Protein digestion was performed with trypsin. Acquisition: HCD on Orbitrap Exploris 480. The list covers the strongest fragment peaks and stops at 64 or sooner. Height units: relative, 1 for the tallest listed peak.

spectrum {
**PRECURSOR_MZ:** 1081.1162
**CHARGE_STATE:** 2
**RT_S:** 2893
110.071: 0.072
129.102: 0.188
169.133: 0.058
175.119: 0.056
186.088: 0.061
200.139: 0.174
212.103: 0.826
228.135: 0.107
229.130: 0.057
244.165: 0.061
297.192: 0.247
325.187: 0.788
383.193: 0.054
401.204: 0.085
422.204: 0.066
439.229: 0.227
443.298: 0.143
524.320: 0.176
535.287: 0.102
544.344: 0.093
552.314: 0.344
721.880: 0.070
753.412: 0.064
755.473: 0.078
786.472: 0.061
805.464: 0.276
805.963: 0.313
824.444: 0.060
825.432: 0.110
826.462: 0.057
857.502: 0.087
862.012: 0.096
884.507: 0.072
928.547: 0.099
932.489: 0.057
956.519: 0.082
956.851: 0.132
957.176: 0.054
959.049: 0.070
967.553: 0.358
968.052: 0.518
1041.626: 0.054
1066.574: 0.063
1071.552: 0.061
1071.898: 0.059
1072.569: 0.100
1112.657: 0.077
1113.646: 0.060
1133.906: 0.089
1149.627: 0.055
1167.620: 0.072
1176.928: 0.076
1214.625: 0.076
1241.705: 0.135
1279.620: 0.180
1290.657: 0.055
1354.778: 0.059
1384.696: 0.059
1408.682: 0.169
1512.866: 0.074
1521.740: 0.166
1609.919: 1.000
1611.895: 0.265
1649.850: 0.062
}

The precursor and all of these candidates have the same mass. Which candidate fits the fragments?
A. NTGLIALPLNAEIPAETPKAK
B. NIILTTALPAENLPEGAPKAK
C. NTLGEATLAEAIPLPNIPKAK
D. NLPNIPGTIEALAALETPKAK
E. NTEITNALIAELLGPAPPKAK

D. Matching the b and y ions to the spectrum gives 2 for A, 4 for B, 2 for C, 18 for D and 1 for E.

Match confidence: very high
Labelled peaks: 443.298 -> y4 | 544.344 -> y5 | 786.472 -> y7 | 857.502 -> y8 | 928.547 -> y9 | 1041.626 -> y10 | 1112.657 -> y11 | 1241.705 -> y12 | 1354.778 -> y13 | 1512.866 -> y15 | 1609.919 -> y16 | 805.464 -> y16++ | 862.012 -> y17++ | 967.553 -> y19++ | 228.135 -> b2 | 325.187 -> b3 | 439.229 -> b4 | 552.314 -> b5 | 129.102 -> y1-H2O | 959.049 -> y19-NH3++ | 422.204 -> b4-NH3 | 535.287 -> b5-NH3 | 200.139 -> a2 | 297.192 -> a3 | 524.320 -> a5 | 212.103 -> int. PN | 401.204 -> int. GTIE | 805.963 -> y16++ M+1 | 968.052 -> y19++ M+1